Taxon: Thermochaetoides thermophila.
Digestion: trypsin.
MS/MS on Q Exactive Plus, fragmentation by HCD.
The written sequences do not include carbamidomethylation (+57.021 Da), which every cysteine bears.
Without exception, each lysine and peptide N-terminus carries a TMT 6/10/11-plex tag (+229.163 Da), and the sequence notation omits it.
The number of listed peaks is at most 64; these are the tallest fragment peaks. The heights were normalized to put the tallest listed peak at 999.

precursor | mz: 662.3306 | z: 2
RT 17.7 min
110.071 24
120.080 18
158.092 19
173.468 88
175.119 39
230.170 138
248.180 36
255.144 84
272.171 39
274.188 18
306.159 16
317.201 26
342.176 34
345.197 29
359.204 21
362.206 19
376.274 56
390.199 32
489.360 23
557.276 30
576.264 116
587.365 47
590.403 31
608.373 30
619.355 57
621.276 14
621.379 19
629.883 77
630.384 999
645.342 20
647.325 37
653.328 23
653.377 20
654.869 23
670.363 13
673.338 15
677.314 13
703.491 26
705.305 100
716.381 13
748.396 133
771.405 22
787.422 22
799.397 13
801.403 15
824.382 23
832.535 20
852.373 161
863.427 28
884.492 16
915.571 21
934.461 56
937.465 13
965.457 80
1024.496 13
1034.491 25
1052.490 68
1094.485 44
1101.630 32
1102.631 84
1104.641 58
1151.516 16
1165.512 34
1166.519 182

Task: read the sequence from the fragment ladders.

The precursor m/z of 662.3306 at charge 2+ translates to a neutral mass of 1322.647 Da.

y ions: C-terminus first, starting mass water plus a proton (19.018):
y1 175.119: +156.101 = R
y2 272.171: +97.052 = P
y3 359.204: +87.033 = S
y5 619.355: +260.151 = a gap, perhaps F + L/I
y6 748.396: +129.041 = E
y7 863.427: +115.031 = D
y8 934.461: +71.034 = A
Spacing between the final y ion and MH+: 389.19 = C(+57.02) with the terminal +229.16

b ladder, read from the N-terminal end, beginning with a proton (1.007):
b1 390.199: +389.192 = C(+57.02) with the terminal +229.16
b 576.264: +186.065 = a gap, perhaps W, or A + D, or E + G
b 705.305: +129.041 = E
b 852.373: +147.068 = F
b 965.457: +113.084 = L/I
b 1052.490: +87.033 = S
Going from the last b ion to the whole peptide (MH+ minus water): 253.15 = a gap, perhaps P + R

The match is the peptide CADEFISPR. Its calculated mass is 1322.649 Da. The ladders do not distinguish L from I.

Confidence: 0.99
Annotation: immonium F 120.080, y1-NH3 158.092, y1 175.119, tag ion 230.170, y2-NH3 255.144, y2 272.171, y3-NH3 342.176, y3 359.204, a1 362.206, b1 390.199, b3 576.264, y5 619.355, prec-H2O++ 653.328, a4 677.314, b4 705.305, y6 748.396, a5 824.382, b5 852.373, y7 863.427, y8 934.461, a6 937.465, b6 965.457, a7 1024.496, b7 1052.490
Likely co-fragmented peptide: DM[Oxidation]EITIK/2 at m/z 662.38, with y1 376.274, y2 489.360, y3 590.403, b3 621.276, y4 703.491, y5 832.535